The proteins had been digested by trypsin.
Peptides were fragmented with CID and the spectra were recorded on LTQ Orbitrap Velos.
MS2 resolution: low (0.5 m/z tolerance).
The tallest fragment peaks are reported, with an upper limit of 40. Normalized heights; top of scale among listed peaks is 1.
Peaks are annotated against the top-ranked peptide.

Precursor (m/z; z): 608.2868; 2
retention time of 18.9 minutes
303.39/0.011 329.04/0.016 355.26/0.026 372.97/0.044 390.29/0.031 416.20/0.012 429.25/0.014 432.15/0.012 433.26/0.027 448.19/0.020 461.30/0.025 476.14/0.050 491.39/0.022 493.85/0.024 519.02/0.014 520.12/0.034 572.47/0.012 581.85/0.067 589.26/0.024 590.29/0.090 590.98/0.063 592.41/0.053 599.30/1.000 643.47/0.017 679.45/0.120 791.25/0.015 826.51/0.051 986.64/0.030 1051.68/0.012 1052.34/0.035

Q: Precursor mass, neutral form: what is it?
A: Evaluating 2 × (m/z − 1.00728) gives 1214.559 Da.

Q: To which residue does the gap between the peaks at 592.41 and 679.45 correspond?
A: The gap is 87.04, which matches serine (S), residue mass 87.03.

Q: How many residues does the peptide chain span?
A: 11 amino acid residues.

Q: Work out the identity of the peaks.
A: 491.39 -> y5 | 592.41 -> y6 | 679.45 -> y7 | 986.64 -> y9 | 493.85 -> y9^2 | 520.12 -> b4-NH3 | 599.30 -> p-H2O^2

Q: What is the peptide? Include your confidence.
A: QTC[+57.0215]FSTTSGVK - 0.99

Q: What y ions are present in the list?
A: y5, y6, y7 and y9.

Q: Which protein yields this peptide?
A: AA1-like domain-containing protein (BN1708_007428, A0A0G4M056), residues 26 to 36.

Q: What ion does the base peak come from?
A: You are looking at p-H2O^2 at m/z 599.30, which corresponds to the whole peptide after loss of water.